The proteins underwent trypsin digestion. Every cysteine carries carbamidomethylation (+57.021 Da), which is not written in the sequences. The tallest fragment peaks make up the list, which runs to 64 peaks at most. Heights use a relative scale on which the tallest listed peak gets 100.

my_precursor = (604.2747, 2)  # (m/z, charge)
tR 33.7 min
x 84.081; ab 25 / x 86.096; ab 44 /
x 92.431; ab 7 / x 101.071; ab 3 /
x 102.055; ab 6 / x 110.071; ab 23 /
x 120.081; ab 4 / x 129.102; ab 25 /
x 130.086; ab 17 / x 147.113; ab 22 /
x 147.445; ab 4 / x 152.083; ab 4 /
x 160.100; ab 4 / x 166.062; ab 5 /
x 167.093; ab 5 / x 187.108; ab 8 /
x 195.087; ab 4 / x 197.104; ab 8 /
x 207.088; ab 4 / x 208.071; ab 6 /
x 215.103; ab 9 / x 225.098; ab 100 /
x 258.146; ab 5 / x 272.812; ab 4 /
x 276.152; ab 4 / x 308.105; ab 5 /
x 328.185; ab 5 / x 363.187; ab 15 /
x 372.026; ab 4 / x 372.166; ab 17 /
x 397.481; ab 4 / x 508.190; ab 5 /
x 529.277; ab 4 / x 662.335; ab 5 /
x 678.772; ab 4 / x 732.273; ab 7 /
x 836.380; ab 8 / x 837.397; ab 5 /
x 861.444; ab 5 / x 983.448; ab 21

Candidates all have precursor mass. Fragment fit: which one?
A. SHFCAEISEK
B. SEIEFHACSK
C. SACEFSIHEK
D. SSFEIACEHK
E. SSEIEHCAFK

A fits best. Count the b and y ions that match: 8 for A, 2 for B, 2 for C, 1 for D and 1 for E.

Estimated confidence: firm, 99%
Fragment matches: 147.113 [y1], 276.152 [y2], 363.187 [y3], 836.380 [y7], 983.448 [y8], 225.098 [b2], 372.166 [b3], 732.273 [b6], 129.102 [y1-H2O], 130.086 [y1-NH3], 258.146 [y2-H2O], 207.088 [b2-H2O], 197.104 [a2], 308.105 [int FC], 84.081 [imm(K-NH3)], 86.096 [imm(L/I)], 102.055 [imm(E)], 110.071 [imm(H)], 120.081 [imm(F)]